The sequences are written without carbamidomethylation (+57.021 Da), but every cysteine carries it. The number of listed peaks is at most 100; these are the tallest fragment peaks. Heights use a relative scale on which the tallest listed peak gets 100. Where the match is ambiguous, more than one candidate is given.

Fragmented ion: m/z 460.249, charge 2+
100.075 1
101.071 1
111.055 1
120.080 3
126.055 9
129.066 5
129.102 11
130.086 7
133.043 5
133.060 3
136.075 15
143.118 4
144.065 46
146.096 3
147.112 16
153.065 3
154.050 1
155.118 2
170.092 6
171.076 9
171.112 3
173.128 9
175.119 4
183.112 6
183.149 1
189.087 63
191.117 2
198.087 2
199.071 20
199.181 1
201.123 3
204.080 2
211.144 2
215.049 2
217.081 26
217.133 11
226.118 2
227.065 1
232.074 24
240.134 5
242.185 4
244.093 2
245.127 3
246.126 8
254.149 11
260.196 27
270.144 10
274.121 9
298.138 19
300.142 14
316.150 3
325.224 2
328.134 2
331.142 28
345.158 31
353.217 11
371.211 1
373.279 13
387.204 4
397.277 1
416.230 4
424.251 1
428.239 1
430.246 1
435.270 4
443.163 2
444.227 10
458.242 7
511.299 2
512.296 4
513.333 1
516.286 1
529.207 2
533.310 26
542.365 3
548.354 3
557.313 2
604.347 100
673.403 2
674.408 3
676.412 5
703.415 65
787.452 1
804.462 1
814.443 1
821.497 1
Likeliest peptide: DTVACILK [0.99]
Modified residues: only the fixed ones
Formula: C39H70N10O13S
Bond coverage: 7 of 7
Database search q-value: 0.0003
Measured neutral mass: 918.483 Da
Residues whose order the peaks leave open: none
Fragment annotation: y(5) (604.35), y(6) (703.42), a(2) (189.09), internal-ACI (345.16), internal-VAC (331.14), y(2) (260.20), b(2) (217.08), y(4) (533.31), internal-AC (232.07), b(2)-H2O (199.07), b(3)-H2O (298.14), y(1) (147.11), y(3) (373.28), y(1)-H2O (129.10), internal-VACI (444.23), internal-CI (274.12), internal-TV-CO (173.13), internal-CI-CO (246.13), internal-ACIL (458.24), y(1)-NH3 (130.09), internal-TV-H2O (183.11), immonium C(cam) (133.04), internal-VA-CO (143.12), internal-CIL (387.20), y(2)-H2O (242.19), internal-VA (171.11), b(3) (316.15), internal-TV (201.12), b(5)-H2O (529.21), internal-AC-CO (204.08), y(4)-NH3 (516.29), y(7) (804.46)

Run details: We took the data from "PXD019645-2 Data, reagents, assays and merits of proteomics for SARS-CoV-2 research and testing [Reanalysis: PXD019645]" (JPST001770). Protease used: trypsin. Recorded on Orbitrap Fusion Lumos.